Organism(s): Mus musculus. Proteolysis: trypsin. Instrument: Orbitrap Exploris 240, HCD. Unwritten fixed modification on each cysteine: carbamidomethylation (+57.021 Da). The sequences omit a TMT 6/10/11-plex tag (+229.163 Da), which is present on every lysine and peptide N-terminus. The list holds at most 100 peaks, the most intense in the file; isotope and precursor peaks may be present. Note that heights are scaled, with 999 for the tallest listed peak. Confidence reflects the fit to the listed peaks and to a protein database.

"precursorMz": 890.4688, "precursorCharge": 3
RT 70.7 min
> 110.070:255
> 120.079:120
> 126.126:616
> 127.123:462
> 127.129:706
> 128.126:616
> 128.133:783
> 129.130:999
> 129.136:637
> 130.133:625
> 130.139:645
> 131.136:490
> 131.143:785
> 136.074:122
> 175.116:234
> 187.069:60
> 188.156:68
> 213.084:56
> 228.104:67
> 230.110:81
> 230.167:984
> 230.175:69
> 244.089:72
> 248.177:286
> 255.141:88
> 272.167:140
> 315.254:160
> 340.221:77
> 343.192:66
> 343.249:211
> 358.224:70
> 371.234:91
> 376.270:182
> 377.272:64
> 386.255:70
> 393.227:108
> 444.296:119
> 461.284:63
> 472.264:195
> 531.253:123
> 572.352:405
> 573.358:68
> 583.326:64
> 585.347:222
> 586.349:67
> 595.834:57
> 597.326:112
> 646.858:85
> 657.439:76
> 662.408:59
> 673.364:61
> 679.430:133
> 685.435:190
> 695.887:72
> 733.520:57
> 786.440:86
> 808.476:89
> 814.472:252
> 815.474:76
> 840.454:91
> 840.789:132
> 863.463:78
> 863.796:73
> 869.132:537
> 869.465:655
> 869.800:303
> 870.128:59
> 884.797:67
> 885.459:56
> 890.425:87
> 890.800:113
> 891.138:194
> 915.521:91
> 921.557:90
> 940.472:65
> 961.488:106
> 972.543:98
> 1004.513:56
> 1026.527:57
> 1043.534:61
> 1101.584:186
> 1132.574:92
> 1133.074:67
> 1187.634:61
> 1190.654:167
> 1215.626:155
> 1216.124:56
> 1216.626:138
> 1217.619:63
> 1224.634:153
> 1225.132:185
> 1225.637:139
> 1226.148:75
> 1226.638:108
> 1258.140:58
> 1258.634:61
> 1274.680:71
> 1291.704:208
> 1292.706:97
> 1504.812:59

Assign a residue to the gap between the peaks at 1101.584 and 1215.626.
The gap comes to 114.042. The residue that fits is asparagine (N), residue mass 114.043.

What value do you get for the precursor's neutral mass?
(m/z − 1.00728) × 3 = 2668.385 Da.

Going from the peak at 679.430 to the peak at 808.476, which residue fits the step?
Peak-to-peak difference 129.046; matches glutamate (E), residue mass 129.043.

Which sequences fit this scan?
LTQIETGENVTGM[Oxidation]ELEFKR 0.99

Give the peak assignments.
{"175.116": "y1 +R", "679.430": "y3 +FK", "340.221": "y3^2", "808.476": "y4 +E", "921.557": "y5 +L", "461.284": "y5^2", "343.249": "b1 +L", "444.296": "b2 +T", "572.352": "b3 +Q", "685.435": "b4 +I", "814.472": "b5 +E", "915.521": "b6 +T", "972.543": "b7 +G", "1101.584": "b8 +E", "1215.626": "b9 +N", "662.408": "y3-17", "1190.654": "y8-64", "1291.704": "y9-64", "1504.812": "y11-64", "315.254": "a1", "657.439": "a4", "1187.634": "a9", "869.132": "precursor-64^3", "884.797": "precursor-17^3", "343.192": "internal TQI", "120.079": "imm. F", "230.167": "intact tag", "126.126": "reporter", "127.123": "reporter", "127.129": "reporter", "128.126": "reporter", "128.133": "reporter", "129.130": "reporter", "129.136": "reporter", "130.133": "reporter", "130.139": "reporter", "131.136": "reporter", "131.143": "reporter", "573.358": "b3 M+1", "815.474": "b5 M+1", "869.465": "precursor-64^3 M+1", "869.800": "precursor-64^3 M+2", "870.128": "precursor-64^3 M+3", "1216.626": "b9 M+1", "1217.619": "b9 M+2", "1292.706": "y9-64 M+1"}

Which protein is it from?
Receptor-type tyrosine-protein phosphatase delta (Ptprd, Q64487), residues 1632 to 1650.

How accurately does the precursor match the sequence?
Calc. m/z 890.4789, error -11.3 ppm.

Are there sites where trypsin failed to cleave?
The number of missed sites is 1: after K18.